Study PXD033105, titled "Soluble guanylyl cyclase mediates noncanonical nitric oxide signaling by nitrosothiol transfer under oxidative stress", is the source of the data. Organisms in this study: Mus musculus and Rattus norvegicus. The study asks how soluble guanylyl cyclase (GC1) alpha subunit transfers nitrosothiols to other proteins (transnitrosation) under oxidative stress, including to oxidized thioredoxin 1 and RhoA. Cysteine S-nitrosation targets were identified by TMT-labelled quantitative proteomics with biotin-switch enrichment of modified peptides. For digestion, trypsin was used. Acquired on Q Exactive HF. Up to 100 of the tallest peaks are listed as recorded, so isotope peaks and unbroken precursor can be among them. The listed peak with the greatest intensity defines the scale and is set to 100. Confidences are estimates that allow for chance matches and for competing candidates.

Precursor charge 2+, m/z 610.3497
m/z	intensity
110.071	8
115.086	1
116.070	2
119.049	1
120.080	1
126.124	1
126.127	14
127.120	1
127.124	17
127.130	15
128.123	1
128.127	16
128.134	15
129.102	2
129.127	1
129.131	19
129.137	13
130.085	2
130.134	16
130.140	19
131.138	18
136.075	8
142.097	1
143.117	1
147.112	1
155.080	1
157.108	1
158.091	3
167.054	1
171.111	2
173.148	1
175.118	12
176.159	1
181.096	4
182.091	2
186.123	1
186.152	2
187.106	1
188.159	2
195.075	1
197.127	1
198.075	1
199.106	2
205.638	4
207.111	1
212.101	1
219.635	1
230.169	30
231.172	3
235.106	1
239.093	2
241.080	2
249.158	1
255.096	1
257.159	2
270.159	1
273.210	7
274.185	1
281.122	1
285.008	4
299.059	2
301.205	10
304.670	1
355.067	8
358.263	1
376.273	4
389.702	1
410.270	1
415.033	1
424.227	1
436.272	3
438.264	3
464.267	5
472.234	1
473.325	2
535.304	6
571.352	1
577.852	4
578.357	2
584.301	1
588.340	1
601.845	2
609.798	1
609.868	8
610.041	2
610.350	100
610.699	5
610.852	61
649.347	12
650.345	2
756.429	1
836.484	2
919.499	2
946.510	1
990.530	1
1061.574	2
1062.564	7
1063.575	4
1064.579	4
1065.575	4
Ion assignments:
| m/z | ion |
|---|---|
| 175.118 | y1 |
| 274.185 | y2 |
| 571.352 | y5 |
| 756.429 | y7 |
| 919.499 | y8 |
| 301.205 | b1 |
| 464.267 | b2 |
| 535.304 | b3 |
| 649.347 | b4 |
| 946.510 | b7 |
| 157.108 | y1-H2O |
| 158.091 | y1-NH3 |
| 257.159 | y2-NH3 |
| 273.210 | a1 |
| 436.272 | a2 |
| 610.350 | parent^2 |
| 136.075 | imm. Y |
| 230.169 | intact tag |
| 126.124 | reporter ion |
| 126.127 | reporter ion |
| 127.120 | reporter ion |
| 127.124 | reporter ion |
| 127.130 | reporter ion |
| 128.123 | reporter ion |
| 128.127 | reporter ion |
| 128.134 | reporter ion |
| 129.127 | reporter ion |
| 129.131 | reporter ion |
| 129.137 | reporter ion |
| 130.134 | reporter ion |
| 130.140 | reporter ion |
| 131.138 | reporter ion |
| 231.172 | intact tag M+1 |
| 610.852 | parent^2 M+1 |
| 650.345 | b4 M+1 |
Assignment: (tmt)-AYANPTVVR 0.99
Modified residues: a TMT 6/10/11-plex tag on the N-terminus
Formula: C52[13C]4H91N14[15N]O15
Calculated mass: 1218.6924 Da
Error: -6.2 ppm
Intensity explained: 76%
Bonds covered: 6 of 8
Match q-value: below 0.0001
Order not fixed by the main ion series: P5-V7